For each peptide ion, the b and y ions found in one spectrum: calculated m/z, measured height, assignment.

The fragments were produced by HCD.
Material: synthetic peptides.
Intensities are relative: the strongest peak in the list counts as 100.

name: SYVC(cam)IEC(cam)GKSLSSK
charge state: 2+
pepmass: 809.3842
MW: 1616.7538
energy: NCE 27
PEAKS
mz 147.113, i 15, ann y1
mz 234.145, i 14, ann y2
mz 251.103, i 80, ann b2
mz 321.177, i 23, ann y3
mz 350.171, i 33, ann b3
mz 510.202, i 22, ann b4
mz 521.293, i 18, ann y5
mz 634.802, i 79, ann y11(2+)
mz 684.336, i 100, ann y12(2+)
mz 706.409, i 20, ann y7
mz 765.868, i 14, ann y13(2+)
mz 866.440, i 35, ann y8
mz 995.483, i 77, ann y9
mz 1108.567, i 48, ann y10
mz 1268.597, i 68, ann y11
mz 1297.592, i 7, ann b11
mz 1367.666, i 19, ann y12
mz 1384.624, i 6, ann b12

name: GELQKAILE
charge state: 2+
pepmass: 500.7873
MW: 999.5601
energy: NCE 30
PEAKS
mz 148.060, i 95, ann y1
mz 187.071, i 45, ann b2
mz 261.145, i 75, ann y2
mz 300.155, i 20, ann b3
mz 370.719, i 5, ann b7(2+)
mz 407.755, i 15, ann y7(2+)
mz 428.214, i 10, ann b4
mz 556.309, i 15, ann b5
mz 573.361, i 35, ann y5
mz 627.346, i 60, ann b6
mz 701.419, i 30, ann y6
mz 740.430, i 100, ann b7
mz 814.503, i 25, ann y7
mz 853.514, i 25, ann b8

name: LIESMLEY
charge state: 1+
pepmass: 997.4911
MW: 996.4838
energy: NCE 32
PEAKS
mz 182.081, i 5, ann y1
mz 227.175, i 100, ann b2
mz 311.124, i 9, ann y2
mz 356.218, i 63, ann b3
mz 424.208, i 8, ann y3
mz 443.250, i 53, ann b4
mz 555.248, i 4, ann y4
mz 574.291, i 55, ann b5
mz 687.375, i 11, ann b6

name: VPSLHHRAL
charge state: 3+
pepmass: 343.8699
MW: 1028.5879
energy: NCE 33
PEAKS
mz 132.102, i 3, ann y1
mz 248.653, i 7, ann y4(2+)
mz 317.183, i 64, ann y5(2+)
mz 359.240, i 22, ann y3
mz 373.725, i 8, ann y6(2+)
mz 417.241, i 28, ann y7(2+)
mz 465.767, i 17, ann y8(2+)
mz 496.299, i 100, ann y4
mz 633.358, i 62, ann y5
mz 746.442, i 16, ann y6
mz 833.474, i 31, ann y7

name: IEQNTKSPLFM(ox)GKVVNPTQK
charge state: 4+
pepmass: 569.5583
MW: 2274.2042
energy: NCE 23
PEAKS
mz 147.113, i 3, ann y1
mz 237.140, i 1, ann y4(2+)
mz 243.134, i 43, ann b2
mz 275.171, i 2, ann y2
mz 357.693, i 3, ann b6(2+)
mz 371.193, i 5, ann b3
mz 401.209, i 5, ann b7(2+)
mz 422.229, i 4, ann y11(3+)
mz 449.735, i 4, ann b8(2+)
mz 473.272, i 5, ann y4
mz 485.235, i 1, ann b4
mz 485.788, i 3, ann y9(2+)
mz 492.274, i 21, ann y13(3+)
mz 506.277, i 3, ann b9(2+)
mz 521.285, i 8, ann y14(3+)
mz 559.305, i 11, ann y10(2+)
mz 563.640, i 2, ann b15(3+)
mz 563.983, i 5, ann y15(3+)
mz 579.811, i 1, ann b10(2+)
mz 586.283, i 3, ann b5
mz 587.315, i 4, ann y5
mz 597.666, i 5, ann y16(3+)
mz 601.654, i 1, ann b16(3+)
mz 632.840, i 21, ann y11(2+)
mz 635.680, i 22, ann y17(3+)
mz 667.687, i 1, ann b18(3+)
mz 678.366, i 100, ann y18(3+)
mz 686.383, i 3, ann y6
mz 689.382, i 5, ann y12(2+)
mz 710.373, i 2, ann b19(3+)
mz 714.378, i 2, ann b6
mz 721.381, i 99, ann y19(3+)
mz 737.908, i 18, ann y13(2+)
mz 781.424, i 12, ann y14(2+)
mz 785.452, i 4, ann y7
mz 801.410, i 4, ann b7
mz 845.471, i 2, ann y15(2+)
mz 1011.547, i 2, ann b9